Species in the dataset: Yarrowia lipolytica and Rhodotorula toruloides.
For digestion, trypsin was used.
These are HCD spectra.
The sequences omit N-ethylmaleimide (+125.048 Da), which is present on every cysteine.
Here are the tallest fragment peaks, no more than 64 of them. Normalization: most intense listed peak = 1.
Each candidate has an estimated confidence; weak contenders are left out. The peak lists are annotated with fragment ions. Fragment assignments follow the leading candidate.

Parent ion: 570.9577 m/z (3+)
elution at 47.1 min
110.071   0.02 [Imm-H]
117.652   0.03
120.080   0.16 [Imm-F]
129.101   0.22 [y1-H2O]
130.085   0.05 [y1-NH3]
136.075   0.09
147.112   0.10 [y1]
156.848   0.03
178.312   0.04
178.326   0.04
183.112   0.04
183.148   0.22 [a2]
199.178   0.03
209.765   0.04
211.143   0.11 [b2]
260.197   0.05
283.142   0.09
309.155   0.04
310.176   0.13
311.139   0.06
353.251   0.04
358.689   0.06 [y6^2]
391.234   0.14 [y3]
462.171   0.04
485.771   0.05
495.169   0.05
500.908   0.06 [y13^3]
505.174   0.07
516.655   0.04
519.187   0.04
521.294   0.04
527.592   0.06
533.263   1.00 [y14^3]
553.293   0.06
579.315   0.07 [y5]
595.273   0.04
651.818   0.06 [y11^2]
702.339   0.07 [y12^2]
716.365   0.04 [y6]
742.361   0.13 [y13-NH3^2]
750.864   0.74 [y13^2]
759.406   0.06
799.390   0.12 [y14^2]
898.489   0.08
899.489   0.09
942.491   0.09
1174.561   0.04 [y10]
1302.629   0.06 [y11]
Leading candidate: LPPTQNGWTHSTPFK
Certainty: 99%
Close rivals: none
Precursor error: -0.7 ppm; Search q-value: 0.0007; Stretches of unproven order: N6-T9, S11-T12, P13-F14